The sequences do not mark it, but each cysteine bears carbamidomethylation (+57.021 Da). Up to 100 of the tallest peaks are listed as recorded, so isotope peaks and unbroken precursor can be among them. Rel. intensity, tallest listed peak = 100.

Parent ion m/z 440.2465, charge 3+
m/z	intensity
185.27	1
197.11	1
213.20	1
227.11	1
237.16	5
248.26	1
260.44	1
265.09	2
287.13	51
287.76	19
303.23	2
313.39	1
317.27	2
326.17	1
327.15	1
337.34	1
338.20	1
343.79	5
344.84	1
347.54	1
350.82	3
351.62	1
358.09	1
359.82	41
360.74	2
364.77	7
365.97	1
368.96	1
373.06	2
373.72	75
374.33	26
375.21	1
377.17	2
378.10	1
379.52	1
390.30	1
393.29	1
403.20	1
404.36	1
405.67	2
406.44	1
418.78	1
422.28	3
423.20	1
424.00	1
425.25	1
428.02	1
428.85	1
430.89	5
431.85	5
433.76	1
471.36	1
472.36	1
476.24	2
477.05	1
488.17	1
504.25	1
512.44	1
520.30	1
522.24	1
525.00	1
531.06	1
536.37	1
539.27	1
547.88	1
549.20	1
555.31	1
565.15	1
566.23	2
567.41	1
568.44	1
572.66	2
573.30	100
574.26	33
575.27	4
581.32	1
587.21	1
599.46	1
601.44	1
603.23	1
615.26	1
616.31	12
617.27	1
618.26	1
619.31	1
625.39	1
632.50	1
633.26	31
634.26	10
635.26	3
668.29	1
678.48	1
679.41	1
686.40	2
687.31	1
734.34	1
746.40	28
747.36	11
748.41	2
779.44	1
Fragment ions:
y(5)^2+: 287.13
b(5)^2+: 317.27
y(6)^2+: 343.79
b(6)-H2O^2+: 364.77
b(6)^2+: 373.72
b(7)^2+: 422.28
y(5): 573.30
y(5) M+1: 574.26
b(5)-NH3: 616.31
b(5)-NH3 M+1: 617.27
b(5): 633.26
b(5) M+1: 634.26
b(6): 746.40
b(6) M+1: 747.36
Match: FKDEIIPVETK
Est. probability: 99%
PTMs: none
Elemental formula: C61H99N13O19
Matched intensity: 68%
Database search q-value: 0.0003
Residues whose order the peaks leave open: F1-I5, V8-K11

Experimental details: Sample: Ceratopteris richardii. Conditions of this sample: run type: fraction series; material: frond extract; extract: native extract, size exclusion chromatography. Enzymatic digestion was performed using trypsin. The peptides were measured on Orbitrap Fusion. The fragment scans are low resolution (about ±0.5 m/z).